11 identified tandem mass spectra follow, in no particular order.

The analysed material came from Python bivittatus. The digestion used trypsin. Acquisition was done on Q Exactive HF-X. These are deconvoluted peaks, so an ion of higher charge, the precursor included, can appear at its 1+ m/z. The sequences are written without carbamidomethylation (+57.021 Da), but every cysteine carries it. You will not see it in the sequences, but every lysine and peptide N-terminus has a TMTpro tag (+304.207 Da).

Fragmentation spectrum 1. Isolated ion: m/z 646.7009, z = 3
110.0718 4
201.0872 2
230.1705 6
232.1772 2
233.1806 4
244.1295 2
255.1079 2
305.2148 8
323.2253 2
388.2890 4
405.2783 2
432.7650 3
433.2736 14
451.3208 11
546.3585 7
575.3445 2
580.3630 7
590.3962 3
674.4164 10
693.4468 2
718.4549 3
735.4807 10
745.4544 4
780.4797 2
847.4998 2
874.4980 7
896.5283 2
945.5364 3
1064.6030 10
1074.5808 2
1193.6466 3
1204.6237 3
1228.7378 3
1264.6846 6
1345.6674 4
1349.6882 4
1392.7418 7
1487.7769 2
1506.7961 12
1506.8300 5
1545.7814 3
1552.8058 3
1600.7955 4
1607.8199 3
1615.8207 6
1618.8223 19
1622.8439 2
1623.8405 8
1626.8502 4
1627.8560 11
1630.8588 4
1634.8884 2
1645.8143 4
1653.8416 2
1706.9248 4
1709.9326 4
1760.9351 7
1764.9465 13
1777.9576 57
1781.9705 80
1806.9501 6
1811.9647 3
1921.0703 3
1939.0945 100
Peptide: QLQAEAEEQRK
Match probability: 0.99
PTMs: only the fixed ones; Chemical formula: C70[13C]14H142N20[15N]4O27; Error: -1.0 ppm; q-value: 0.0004
Identified fragments:
| m/z | ion |
|---|---|
| 305.2148 | cleaved tag |
| 405.2783 | a1 |
| 432.7650 | y4 2+ |
| 433.2736 | b1 |
| 451.3208 | y1 |
| 546.3585 | b2 |
| 590.3962 | y2-NH3 |
| 674.4164 | b3 |
| 718.4549 | y3-NH3 |
| 735.4807 | y3 |
| 745.4544 | b4 |
| 847.4998 | y4-NH3 |
| 874.4980 | b5 |
| 945.5364 | b6 |
| 1064.6030 | y6 |
| 1074.5808 | b7 |
| 1193.6466 | y7 |
| 1264.6846 | y8 |
| 1392.7418 | y9 |
| 1487.7769 | b10 |

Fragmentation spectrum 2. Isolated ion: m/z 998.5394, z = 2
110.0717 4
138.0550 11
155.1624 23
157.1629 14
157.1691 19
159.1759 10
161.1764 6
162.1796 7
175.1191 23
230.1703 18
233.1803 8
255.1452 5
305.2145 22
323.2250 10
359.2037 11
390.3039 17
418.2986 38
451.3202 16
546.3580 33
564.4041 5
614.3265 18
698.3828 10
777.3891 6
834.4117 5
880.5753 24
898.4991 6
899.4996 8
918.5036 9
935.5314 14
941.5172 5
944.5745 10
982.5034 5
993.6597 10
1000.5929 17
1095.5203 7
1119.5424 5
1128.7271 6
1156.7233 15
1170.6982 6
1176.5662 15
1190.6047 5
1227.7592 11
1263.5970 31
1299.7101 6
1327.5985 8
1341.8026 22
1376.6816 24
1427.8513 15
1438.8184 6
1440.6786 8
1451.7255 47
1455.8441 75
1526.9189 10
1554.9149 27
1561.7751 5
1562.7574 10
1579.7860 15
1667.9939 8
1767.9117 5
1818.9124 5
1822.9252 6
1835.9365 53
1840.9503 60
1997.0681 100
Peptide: IQPYYESLPLESPR
Match probability: 0.90
PTMs: only the fixed ones; Chemical formula: C86[13C]7H143N19[15N]2O27; Error: +0.2 ppm; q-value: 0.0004
Identified fragments:
| m/z | ion |
|---|---|
| 175.1191 | y1 |
| 255.1452 | y2-NH3 |
| 305.2145 | cleaved tag |
| 359.2037 | y3 |
| 390.3039 | a1 |
| 418.2986 | b1 |
| 546.3580 | b2 |
| 698.3828 | y6 |
| 898.4991 | y8 |
| 1190.6047 | y10 |

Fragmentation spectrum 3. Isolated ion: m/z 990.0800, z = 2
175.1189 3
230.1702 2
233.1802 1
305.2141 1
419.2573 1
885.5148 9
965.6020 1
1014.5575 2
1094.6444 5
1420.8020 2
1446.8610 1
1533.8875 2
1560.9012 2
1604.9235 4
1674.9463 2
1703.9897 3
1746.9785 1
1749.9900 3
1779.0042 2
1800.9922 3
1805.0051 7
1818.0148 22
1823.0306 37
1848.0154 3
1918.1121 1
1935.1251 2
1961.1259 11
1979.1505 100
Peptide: NNKEPTQLAVTR
Match probability: 0.90
PTMs: only the fixed ones; Chemical formula: C73[13C]14H149N21[15N]4O26; Error: -0.1 ppm; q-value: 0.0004
Identified fragments:
| m/z | ion |
|---|---|
| 175.1189 | y1 |
| 305.2141 | cleaved tag |
| 419.2573 | b1 |
| 885.5148 | y8 |
| 965.6020 | b3 |
| 1014.5575 | y9 |
| 1094.6444 | b4 |
| 1420.8020 | b7 |
| 1446.8610 | y10 |
| 1533.8875 | b8 |
| 1560.9012 | y11 |
| 1604.9235 | b9 |
| 1703.9897 | b10 |
| 1979.1505 | precursor |

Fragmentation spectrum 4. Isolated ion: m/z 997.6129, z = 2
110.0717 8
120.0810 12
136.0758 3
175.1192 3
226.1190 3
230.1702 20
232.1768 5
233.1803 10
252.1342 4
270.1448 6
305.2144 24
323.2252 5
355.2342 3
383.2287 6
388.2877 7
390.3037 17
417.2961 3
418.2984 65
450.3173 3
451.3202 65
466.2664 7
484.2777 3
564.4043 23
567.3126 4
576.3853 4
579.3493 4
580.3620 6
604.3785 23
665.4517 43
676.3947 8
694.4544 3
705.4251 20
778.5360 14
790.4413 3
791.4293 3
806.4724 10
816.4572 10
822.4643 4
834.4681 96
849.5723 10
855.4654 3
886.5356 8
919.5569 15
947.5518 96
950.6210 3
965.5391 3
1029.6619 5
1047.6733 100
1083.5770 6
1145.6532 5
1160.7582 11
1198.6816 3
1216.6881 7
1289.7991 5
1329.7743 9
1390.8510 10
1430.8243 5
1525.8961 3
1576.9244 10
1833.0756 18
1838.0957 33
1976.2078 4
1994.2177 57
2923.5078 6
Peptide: LWTEIPTAITIK
Match probability: 0.99
PTMs: only the fixed ones; Chemical formula: C82[13C]14H158N16[15N]4O24; Error: +0.2 ppm; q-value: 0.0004
Identified fragments:
| m/z | ion |
|---|---|
| 252.1342 | int PTA-H2O |
| 270.1448 | int PTA |
| 305.2144 | cleaved tag |
| 383.2287 | int IPTA |
| 390.3037 | a1 |
| 418.2984 | b1 |
| 451.3202 | y1 |
| 484.2777 | int PTAIT |
| 564.4043 | y2 |
| 576.3853 | a2 |
| 604.3785 | b2 |
| 665.4517 | y3 |
| 705.4251 | b3 |
| 778.5360 | y4 |
| 806.4724 | a4 |
| 816.4572 | b4-H2O |
| 834.4681 | b4 |
| 849.5723 | y5 |
| 919.5569 | a5 |
| 947.5518 | b5 |
| 950.6210 | y6 |
| 1029.6619 | y7-H2O |
| 1047.6733 | y7 |
| 1145.6532 | b7 |
| 1160.7582 | y8 |
| 1198.6816 | b8-H2O |
| 1216.6881 | b8 |
| 1289.7991 | y9 |
| 1329.7743 | b9 |
| 1390.8510 | y10 |
| 1430.8243 | b10 |
| 1525.8961 | b11-H2O |
| 1576.9244 | y11 |
| 1994.2177 | precursor |

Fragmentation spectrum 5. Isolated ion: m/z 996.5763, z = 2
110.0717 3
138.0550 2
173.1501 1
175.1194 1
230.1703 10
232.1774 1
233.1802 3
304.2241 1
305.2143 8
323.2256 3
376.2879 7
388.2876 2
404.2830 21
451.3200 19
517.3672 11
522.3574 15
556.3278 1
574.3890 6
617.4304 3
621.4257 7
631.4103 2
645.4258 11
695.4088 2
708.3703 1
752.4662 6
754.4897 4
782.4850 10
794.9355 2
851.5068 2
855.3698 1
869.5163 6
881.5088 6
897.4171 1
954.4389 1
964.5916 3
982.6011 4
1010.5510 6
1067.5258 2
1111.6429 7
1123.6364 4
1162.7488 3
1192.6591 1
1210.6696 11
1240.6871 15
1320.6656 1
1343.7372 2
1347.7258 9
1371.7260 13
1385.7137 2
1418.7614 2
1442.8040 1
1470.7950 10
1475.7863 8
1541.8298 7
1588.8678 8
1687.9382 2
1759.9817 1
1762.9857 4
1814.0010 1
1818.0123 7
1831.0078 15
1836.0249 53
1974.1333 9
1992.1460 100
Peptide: VIGAHSLEEMVAK
Match probability: 0.99
PTMs: only the fixed ones; Chemical formula: C76[13C]14H152N18[15N]4O25S; Error: +0.5 ppm; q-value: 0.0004
Identified fragments:
| m/z | ion |
|---|---|
| 110.0717 | immonium H |
| 305.2143 | cleaved tag |
| 376.2879 | a1 |
| 404.2830 | b1 |
| 451.3200 | y1 |
| 517.3672 | b2 |
| 522.3574 | y2 |
| 556.3278 | b8 2+ |
| 574.3890 | b3 |
| 617.4304 | a4 |
| 621.4257 | y3 |
| 645.4258 | b4 |
| 752.4662 | y4 |
| 754.4897 | a5 |
| 782.4850 | b5 |
| 794.9355 | y12 2+ |
| 851.5068 | b6-H2O |
| 869.5163 | b6 |
| 881.5088 | y5 |
| 964.5916 | b7-H2O |
| 982.6011 | b7 |
| 1010.5510 | y6 |
| 1111.6429 | b8 |
| 1123.6364 | y7 |
| 1192.6591 | y8-H2O |
| 1210.6696 | y8 |
| 1240.6871 | b9 |
| 1343.7372 | a10 |
| 1347.7258 | y9 |
| 1371.7260 | b10 |
| 1418.7614 | y10 |
| 1442.8040 | a11 |
| 1470.7950 | b11 |
| 1475.7863 | y11 |
| 1541.8298 | b12 |
| 1588.8678 | y12 |
| 1992.1460 | precursor |

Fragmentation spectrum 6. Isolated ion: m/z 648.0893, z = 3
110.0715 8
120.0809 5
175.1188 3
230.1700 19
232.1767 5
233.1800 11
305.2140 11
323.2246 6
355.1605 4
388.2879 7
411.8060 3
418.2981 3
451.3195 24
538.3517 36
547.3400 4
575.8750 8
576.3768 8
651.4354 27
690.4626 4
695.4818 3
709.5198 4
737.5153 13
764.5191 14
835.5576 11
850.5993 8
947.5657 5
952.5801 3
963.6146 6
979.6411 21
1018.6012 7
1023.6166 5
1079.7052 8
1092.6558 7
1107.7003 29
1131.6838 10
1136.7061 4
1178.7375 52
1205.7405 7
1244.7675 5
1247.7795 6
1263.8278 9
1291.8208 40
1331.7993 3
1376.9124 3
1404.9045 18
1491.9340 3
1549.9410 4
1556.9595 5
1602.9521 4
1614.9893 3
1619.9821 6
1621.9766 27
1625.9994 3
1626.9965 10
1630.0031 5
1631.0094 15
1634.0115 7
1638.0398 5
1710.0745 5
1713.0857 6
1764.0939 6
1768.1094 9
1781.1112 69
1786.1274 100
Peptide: KIEQALLSK
Match probability: 0.99
PTMs: only the fixed ones; Chemical formula: C70[13C]21H159N15[15N]6O23; Error: +0.8 ppm; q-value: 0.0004
Identified fragments:
| m/z | ion |
|---|---|
| 305.2140 | cleaved tag |
| 451.3195 | y1 |
| 538.3517 | y2 |
| 651.4354 | y3 |
| 709.5198 | a1 |
| 737.5153 | b1 |
| 764.5191 | y4 |
| 835.5576 | y5 |
| 850.5993 | b2 |
| 963.6146 | y6 |
| 979.6411 | b3 |
| 1079.7052 | a4 |
| 1092.6558 | y7 |
| 1107.7003 | b4 |
| 1178.7375 | b5 |
| 1205.7405 | y8 |
| 1263.8278 | a6 |
| 1291.8208 | b6 |
| 1376.9124 | a7 |
| 1404.9045 | b7 |
| 1491.9340 | b8 |

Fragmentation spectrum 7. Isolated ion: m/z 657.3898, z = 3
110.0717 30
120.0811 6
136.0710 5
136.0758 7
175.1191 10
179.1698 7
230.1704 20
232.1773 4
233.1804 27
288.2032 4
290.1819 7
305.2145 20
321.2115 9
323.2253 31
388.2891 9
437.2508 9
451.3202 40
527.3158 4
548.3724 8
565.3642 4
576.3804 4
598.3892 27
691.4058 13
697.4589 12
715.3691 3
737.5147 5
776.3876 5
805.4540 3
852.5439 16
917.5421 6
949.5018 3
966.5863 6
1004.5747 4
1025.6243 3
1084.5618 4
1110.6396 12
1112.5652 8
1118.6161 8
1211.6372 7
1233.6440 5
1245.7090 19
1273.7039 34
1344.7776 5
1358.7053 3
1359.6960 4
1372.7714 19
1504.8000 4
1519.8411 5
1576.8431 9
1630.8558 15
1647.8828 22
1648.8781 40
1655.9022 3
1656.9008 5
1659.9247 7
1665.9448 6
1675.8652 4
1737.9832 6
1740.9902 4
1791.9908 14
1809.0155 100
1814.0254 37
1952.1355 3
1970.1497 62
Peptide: KDNSGYVFK
Match probability: 0.99
PTMs: only the fixed ones; Chemical formula: C72[13C]21H147N15[15N]6O24; Error: +1.1 ppm; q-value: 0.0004
Identified fragments:
| m/z | ion |
|---|---|
| 120.0811 | immonium F |
| 136.0758 | immonium Y |
| 305.2145 | cleaved tag |
| 451.3202 | y1 |
| 527.3158 | b4 2+ |
| 598.3892 | y2 |
| 697.4589 | y3 |
| 737.5147 | b1 |
| 852.5439 | b2 |
| 917.5421 | y5 |
| 966.5863 | b3 |
| 1004.5747 | y6 |
| 1110.6396 | b5 |
| 1118.6161 | y7 |
| 1233.6440 | y8 |
| 1245.7090 | a6 |
| 1273.7039 | b6 |
| 1344.7776 | a7 |
| 1372.7714 | b7 |
| 1519.8411 | b8 |
| 1970.1497 | precursor |

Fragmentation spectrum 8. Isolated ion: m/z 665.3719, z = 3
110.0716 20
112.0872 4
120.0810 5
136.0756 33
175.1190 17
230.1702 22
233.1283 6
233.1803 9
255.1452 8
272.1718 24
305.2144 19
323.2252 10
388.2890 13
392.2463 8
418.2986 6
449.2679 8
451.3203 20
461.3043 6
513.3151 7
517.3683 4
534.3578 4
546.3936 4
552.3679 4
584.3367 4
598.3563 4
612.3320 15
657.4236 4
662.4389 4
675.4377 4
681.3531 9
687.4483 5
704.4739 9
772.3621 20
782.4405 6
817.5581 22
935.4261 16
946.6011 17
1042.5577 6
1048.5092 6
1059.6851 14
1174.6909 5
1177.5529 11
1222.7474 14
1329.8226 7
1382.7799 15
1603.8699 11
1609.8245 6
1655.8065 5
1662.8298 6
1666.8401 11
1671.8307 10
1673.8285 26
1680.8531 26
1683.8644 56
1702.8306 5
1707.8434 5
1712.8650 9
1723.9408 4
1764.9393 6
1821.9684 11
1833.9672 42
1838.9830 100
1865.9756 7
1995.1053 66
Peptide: SGYCYLEIKPR
Match probability: 0.99
PTMs: only the fixed ones; Chemical formula: C78[13C]14H146N18[15N]4O24S; Error: -0.7 ppm; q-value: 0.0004
Identified fragments:
| m/z | ion |
|---|---|
| 112.0872 | immonium R-NH3 |
| 136.0756 | immonium Y |
| 175.1190 | y1 |
| 255.1452 | y2-NH3 |
| 272.1718 | y2 |
| 305.2144 | cleaved tag |
| 392.2463 | b1 |
| 449.2679 | b2 |
| 584.3367 | a3 |
| 612.3320 | b3 |
| 657.4236 | int EIK-H2O |
| 675.4377 | int EIK |
| 687.4483 | y3-NH3 |
| 704.4739 | y3 |
| 772.3621 | b4 |
| 817.5581 | y4 |
| 935.4261 | b5 |
| 946.6011 | y5 |
| 1048.5092 | b6 |
| 1059.6851 | y6 |
| 1177.5529 | b7 |
| 1222.7474 | y7 |
| 1382.7799 | y8 |

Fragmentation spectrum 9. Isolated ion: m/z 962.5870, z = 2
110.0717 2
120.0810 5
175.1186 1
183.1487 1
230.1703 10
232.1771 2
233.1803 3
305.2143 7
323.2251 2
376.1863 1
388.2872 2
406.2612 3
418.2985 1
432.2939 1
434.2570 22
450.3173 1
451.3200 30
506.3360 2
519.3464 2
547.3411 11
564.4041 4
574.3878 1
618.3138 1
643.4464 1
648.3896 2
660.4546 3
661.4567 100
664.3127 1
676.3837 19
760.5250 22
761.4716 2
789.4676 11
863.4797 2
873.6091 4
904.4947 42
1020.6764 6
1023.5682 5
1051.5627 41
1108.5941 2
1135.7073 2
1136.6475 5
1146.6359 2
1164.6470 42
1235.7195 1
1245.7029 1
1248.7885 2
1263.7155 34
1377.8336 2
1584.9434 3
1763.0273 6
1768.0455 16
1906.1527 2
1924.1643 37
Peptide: EIELDFIVPLK
Match probability: 0.99
PTMs: only the fixed ones; Chemical formula: C79[13C]14H152N14[15N]4O24; Error: +0.9 ppm; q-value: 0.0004
Identified fragments:
| m/z | ion |
|---|---|
| 120.0810 | immonium F |
| 305.2143 | cleaved tag |
| 376.1863 | int LDF |
| 406.2612 | a1 |
| 434.2570 | b1 |
| 451.3200 | y1 |
| 519.3464 | a2 |
| 547.3411 | b2 |
| 564.4041 | y2 |
| 643.4464 | y3-H2O |
| 648.3896 | a3 |
| 661.4567 | y3 |
| 676.3837 | b3 |
| 760.5250 | y4 |
| 761.4716 | a4 |
| 789.4676 | b4 |
| 873.6091 | y5 |
| 904.4947 | b5 |
| 1020.6764 | y6 |
| 1023.5682 | a6 |
| 1051.5627 | b6 |
| 1135.7073 | y7 |
| 1136.6475 | a7 |
| 1146.6359 | b7-H2O |
| 1164.6470 | b7 |
| 1235.7195 | a8 |
| 1245.7029 | b8-H2O |
| 1248.7885 | y8 |
| 1263.7155 | b8 |
| 1377.8336 | y9 |
| 1924.1643 | precursor |

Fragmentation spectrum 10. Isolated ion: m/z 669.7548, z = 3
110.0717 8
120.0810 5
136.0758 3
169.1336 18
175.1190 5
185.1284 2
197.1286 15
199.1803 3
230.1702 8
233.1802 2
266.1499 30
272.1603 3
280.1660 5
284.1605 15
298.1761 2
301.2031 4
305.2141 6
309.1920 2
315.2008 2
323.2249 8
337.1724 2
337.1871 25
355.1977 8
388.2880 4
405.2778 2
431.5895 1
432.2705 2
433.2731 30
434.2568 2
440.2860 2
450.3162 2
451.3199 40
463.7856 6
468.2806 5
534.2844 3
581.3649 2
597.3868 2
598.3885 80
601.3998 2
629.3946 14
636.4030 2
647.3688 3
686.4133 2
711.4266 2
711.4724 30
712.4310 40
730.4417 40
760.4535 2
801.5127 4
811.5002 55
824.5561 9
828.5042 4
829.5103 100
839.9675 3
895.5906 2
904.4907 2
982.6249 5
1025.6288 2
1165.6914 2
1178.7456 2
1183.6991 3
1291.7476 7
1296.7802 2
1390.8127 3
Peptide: QPVTVPVSALIFK
Match probability: 0.99
PTMs: only the fixed ones; Chemical formula: C83[13C]14H161N17[15N]4O23; Error: +0.0 ppm; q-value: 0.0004
Identified fragments:
| m/z | ion |
|---|---|
| 120.0810 | immonium F |
| 169.1336 | int PV-CO |
| 185.1284 | int AL |
| 197.1286 | int PV |
| 266.1499 | int PVS-H2O |
| 272.1603 | int SAL |
| 280.1660 | int PVT-H2O |
| 284.1605 | int PVS |
| 298.1761 | int PVT |
| 305.2141 | cleaved tag |
| 355.1977 | int PVSA |
| 405.2778 | a1 |
| 433.2731 | b1 |
| 451.3199 | y1 |
| 468.2806 | int PVSAL |
| 581.3649 | y2-NH3 |
| 598.3885 | y2 |
| 601.3998 | a3 |
| 629.3946 | b3 |
| 711.4724 | y3 |
| 712.4310 | b4-H2O |
| 730.4417 | b4 |
| 801.5127 | a5 |
| 811.5002 | b5-H2O |
| 824.5561 | y4 |
| 829.5103 | b5 |
| 895.5906 | y5 |
| 982.6249 | y6 |
| 1025.6288 | b7 |
| 1165.6914 | b9-H2O |
| 1178.7456 | y8 |
| 1183.6991 | b9 |
| 1296.7802 | b10 |

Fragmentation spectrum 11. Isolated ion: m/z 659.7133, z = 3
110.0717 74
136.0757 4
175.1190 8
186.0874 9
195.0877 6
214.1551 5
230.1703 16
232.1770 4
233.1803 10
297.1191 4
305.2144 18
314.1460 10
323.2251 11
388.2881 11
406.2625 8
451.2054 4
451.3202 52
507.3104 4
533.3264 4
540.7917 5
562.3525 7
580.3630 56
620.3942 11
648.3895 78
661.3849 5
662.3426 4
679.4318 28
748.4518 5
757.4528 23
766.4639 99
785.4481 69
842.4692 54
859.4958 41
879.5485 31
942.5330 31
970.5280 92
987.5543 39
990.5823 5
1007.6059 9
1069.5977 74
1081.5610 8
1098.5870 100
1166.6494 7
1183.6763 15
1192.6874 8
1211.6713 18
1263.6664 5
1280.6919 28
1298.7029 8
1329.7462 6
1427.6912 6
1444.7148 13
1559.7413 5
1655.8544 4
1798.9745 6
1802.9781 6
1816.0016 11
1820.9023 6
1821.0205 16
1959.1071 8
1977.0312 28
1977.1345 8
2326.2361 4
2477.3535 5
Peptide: TELHGQQISVEK
Match probability: 0.99
PTMs: only the fixed ones; Chemical formula: C74[13C]14H147N19[15N]4O27; Error: -0.4 ppm; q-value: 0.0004
Identified fragments:
| m/z | ion |
|---|---|
| 110.0717 | immonium H |
| 186.0874 | int GQ |
| 195.0877 | int HG |
| 305.2144 | cleaved tag |
| 314.1460 | int GQQ |
| 406.2625 | b1 |
| 451.2054 | int HGQQ |
| 451.3202 | y1 |
| 507.3104 | a2 |
| 540.7917 | b7-H2O 2+ |
| 562.3525 | y2-H2O |
| 580.3630 | y2 |
| 620.3942 | a3 |
| 648.3895 | b3 |
| 679.4318 | y3 |
| 748.4518 | y4-H2O |
| 757.4528 | a4 |
| 766.4639 | y4 |
| 785.4481 | b4 |
| 842.4692 | b5 |
| 879.5485 | y5 |
| 942.5330 | a6 |
| 970.5280 | b6 |
| 990.5823 | y6-NH3 |
| 1007.6059 | y6 |
| 1081.5610 | b7-NH3 |
| 1098.5870 | b7 |
| 1183.6763 | a8 |
| 1192.6874 | y8 |
| 1211.6713 | b8 |
| 1280.6919 | b9-H2O |
| 1298.7029 | b9 |
| 1329.7462 | y9 |
| 1977.1345 | precursor |